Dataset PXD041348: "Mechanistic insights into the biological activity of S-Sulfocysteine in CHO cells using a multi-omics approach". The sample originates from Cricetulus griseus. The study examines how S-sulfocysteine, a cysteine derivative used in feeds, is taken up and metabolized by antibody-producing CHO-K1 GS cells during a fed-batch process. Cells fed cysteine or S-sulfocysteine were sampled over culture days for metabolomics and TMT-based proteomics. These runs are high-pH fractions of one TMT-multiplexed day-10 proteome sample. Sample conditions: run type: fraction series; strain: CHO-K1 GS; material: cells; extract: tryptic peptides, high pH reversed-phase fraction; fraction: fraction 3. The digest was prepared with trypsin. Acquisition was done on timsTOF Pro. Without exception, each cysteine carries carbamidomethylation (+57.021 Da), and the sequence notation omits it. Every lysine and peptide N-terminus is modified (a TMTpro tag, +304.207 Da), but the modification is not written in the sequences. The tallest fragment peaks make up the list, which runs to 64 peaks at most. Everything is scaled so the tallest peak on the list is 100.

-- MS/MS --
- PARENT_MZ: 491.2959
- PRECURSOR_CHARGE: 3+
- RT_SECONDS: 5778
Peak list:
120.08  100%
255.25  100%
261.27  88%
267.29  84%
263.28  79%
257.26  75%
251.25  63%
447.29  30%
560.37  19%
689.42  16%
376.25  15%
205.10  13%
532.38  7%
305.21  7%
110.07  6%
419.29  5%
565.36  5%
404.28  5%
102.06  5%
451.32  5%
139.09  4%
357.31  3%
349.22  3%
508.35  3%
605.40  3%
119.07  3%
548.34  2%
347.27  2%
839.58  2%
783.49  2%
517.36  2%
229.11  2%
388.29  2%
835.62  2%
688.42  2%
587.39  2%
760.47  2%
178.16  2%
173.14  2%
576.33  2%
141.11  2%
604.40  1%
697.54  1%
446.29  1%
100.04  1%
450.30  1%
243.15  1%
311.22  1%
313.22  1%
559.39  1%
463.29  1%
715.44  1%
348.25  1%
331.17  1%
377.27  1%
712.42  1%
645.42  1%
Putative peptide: AAIEAFNK (99%)
Chemical formula: C55[13C]14H112N12[15N]4O18
Theoretical neutral mass: 1470.8692 Da
Precursor error: -2.2 ppm
Explained intensity: 28%
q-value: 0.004
Observed mass: 1470.866 Da
Stretches of unproven order: none
Matched peaks: y1 +K 451.32; y2 +N 565.36; y3 +F 712.42; b1 +A 376.25; b2 +A 447.29; b3 +I 560.37; b4 +E 689.42; b5 +A 760.47; y2-NH3 548.34; a1 348.25; a2 419.29; a3 532.38; immonium E 102.06; immonium F 120.08; whole tag 305.21